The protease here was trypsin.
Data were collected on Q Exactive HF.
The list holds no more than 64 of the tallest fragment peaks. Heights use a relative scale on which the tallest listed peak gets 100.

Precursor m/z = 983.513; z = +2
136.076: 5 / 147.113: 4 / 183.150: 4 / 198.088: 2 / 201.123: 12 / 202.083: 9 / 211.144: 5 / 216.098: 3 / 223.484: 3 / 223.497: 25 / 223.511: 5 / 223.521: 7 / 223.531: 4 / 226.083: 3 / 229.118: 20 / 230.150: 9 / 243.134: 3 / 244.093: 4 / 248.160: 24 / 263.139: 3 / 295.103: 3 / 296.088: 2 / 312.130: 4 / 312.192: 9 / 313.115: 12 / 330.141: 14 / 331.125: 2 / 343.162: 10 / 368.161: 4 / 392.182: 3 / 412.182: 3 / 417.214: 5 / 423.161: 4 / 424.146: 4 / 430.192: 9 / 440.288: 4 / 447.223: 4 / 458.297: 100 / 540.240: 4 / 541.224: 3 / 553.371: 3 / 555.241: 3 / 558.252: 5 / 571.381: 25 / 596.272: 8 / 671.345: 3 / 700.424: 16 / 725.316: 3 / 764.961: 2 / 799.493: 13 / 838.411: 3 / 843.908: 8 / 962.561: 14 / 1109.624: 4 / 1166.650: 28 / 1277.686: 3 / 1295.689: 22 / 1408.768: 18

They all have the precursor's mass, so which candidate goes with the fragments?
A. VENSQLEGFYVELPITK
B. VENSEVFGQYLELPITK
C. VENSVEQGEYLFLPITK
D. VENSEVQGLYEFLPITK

The peptide is VENSQLEGFYVELPITK (A).

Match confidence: secure
Fragment matches: 458.297 (y4), 1166.650 (y10), 571.381 (y5), 248.160 (y2), 1295.689 (y11), 229.118 (b2), 1408.768 (y12), 700.424 (y6), 962.561 (y8), 330.141 (int. NSQ), 799.493 (y7), 313.115 (int. ENS-18), 201.123 (a2), 343.162 (b3), 230.150 (y2-18), 312.192 (int. PIT), 430.192 (b4), 202.083 (int. NS), 558.252 (b5), 211.144 (int. LP), 136.076 (Y immonium), 147.113 (y1), 447.223 (int. LEGF), 183.150 (int. LP-28), 1109.624 (y9), 540.240 (b5-18), 368.161 (int. GFY), 244.093 (int. EN), 440.288 (y4-18), 312.130 (int. NSQ-18), 1277.686 (y11-18), 412.182 (b4-18), 263.139 (int. YV), 553.371 (y5-18), 541.224 (b5-17), 243.134 (int. LE), 392.182 (int. YVE), 226.083 (int. EN-18), 216.098 (int. SQ), 198.088 (int. SQ-18), 331.125 (int. ENS)